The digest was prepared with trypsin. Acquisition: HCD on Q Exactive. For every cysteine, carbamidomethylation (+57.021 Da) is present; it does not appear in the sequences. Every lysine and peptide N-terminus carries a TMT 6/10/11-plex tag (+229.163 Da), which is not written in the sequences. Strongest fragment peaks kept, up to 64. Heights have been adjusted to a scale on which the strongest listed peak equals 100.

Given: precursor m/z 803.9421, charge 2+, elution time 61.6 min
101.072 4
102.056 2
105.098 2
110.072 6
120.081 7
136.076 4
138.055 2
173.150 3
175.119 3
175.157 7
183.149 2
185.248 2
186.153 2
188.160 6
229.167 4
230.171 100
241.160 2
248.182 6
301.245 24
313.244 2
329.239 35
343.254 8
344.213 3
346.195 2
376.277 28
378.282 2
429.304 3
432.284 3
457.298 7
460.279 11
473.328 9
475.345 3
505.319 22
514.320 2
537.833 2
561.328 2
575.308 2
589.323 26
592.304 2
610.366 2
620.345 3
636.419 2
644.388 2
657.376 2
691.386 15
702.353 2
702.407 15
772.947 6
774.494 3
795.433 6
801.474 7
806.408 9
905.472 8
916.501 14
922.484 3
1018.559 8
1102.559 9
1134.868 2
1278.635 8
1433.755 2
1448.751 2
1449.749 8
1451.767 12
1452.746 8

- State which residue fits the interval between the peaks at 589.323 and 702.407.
  The gap amounts to 113.084; the matching residue is leucine or isoleucine (L/I) at residue mass 113.084.

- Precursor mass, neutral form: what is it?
  1605.870 Da, the result of (m/z minus 1.00728) times 2.

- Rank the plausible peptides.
  VMEIVDADEK
Estimated probability: 99%
Competing matches: nothing close

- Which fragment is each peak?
  immonium E: 102.056
intact tag: 230.171
a1: 301.245
b1: 329.239
y1: 376.277
a2: 432.284
b2: 460.279
y2: 505.319
a3: 561.328
b3: 589.323
y3: 620.345
y4: 691.386
b4: 702.407
prec-NH3^2: 795.433
b5: 801.474
y5: 806.408
y6: 905.472
b6: 916.501
y7: 1018.559
b8: 1102.559
y9: 1278.635

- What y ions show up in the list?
  y1, y2, y3, y4, y5, y6, y7 and y9.

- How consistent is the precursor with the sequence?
  Theory gives m/z 803.9418; the error is then +0.4 ppm.

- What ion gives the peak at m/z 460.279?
  The ion b2 accounts for m/z 460.279: the first 2 residues (VM), charge 1+.